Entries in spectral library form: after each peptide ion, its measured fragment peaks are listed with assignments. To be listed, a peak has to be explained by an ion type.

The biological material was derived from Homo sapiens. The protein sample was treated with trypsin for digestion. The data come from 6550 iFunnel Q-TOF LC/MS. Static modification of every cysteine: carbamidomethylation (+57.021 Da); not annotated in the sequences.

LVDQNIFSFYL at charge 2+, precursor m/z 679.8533
295.163 = 100 [y2]
136.074 = 86 [imm(Y)]
132.103 = 41 [y1]
120.080 = 39 [imm(F)]
683.369 = 29 [b6]
830.433 = 26 [b7]
903.460 = 23 [y7]
666.342 = 21 [b6-NH3]
676.334 = 20 [y5]
442.232 = 18 [y3]
570.281 = 17 [b5]
1064.537 = 15 [b9]
Match probability: 0.99